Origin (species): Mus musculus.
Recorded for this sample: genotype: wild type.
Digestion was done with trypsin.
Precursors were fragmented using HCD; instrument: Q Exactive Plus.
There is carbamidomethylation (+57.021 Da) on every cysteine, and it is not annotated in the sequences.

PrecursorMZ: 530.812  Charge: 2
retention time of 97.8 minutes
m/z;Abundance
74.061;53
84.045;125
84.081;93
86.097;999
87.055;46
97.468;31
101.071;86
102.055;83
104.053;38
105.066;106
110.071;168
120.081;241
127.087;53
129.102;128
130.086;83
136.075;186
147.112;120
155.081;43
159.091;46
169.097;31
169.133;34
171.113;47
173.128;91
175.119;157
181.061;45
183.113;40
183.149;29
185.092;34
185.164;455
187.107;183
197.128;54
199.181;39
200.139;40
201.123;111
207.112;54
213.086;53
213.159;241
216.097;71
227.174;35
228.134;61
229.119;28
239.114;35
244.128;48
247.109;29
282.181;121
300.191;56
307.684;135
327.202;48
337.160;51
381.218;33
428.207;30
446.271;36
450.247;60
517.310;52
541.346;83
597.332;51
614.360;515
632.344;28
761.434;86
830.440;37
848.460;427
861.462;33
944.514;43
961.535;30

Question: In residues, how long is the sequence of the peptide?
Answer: 10 residues long.

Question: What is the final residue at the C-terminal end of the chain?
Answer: Arginine, R.

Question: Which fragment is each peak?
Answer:
175.119 → y1 +R
446.271 → y4 +GIT
517.310 → y5 +A
614.360 → y6 +P
307.684 → y6²⁺
761.434 → y7 +F
381.218 → y7²⁺
848.460 → y8 +S
213.159 → b2 +VL
300.191 → b3 +S
944.514 → y9-NH3
282.181 → b3-H2O
597.332 → b6-H2O
185.164 → a2
169.097 → internal-PA
171.113 → internal-GI
173.128 → internal-LS-CO
183.113 → internal-LS-H2O
201.123 → internal-LS
74.061 → imm(T)
86.097 → imm(L/I)
120.081 → imm(F)

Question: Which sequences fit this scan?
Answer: VLSFPAGITR, probability 99%

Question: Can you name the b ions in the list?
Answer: b2 and b3.

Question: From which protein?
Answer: SH3-containing GRB2-like protein 3-interacting protein 1 (Sgip1, Q8VD37), residues 569 to 578.